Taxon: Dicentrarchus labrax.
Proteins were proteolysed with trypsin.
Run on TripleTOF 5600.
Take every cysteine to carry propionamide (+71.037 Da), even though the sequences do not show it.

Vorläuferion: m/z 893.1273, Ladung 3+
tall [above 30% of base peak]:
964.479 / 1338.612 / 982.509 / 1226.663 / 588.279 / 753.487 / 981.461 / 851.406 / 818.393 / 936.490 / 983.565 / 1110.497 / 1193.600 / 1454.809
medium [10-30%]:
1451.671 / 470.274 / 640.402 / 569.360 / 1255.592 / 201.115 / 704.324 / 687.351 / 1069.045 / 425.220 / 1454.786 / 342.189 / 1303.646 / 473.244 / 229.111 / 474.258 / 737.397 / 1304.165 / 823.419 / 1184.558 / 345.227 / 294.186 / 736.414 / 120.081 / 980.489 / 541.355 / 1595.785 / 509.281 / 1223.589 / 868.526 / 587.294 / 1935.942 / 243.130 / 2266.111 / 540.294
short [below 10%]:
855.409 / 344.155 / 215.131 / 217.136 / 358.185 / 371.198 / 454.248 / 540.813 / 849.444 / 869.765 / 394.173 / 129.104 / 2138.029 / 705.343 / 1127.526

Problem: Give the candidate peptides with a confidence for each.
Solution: KVEIVAINDPFIDLEYMVYMFK
Estimated confidence: 99%

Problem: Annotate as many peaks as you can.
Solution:
1338.61 → y10
1226.66 → b11
588.28 → y4
753.49 → b7
981.46 → y7
818.39 → y6
1110.50 → y8
1451.67 → y11
640.40 → b6
569.36 → b5
687.35 → y5
425.22 → y3
1454.79 → b13
294.19 → y2
120.08 → imm F
1223.59 → y9
Further peaks fit a co-eluting peptide: RVDFEGFLPMLQSIINNPNKAGFEDYVEGLR, charge 4, m/z 892.95; its peaks: y3 345.23, b7 851.41, y10 1184.56, y11 1255.59, y17 1935.94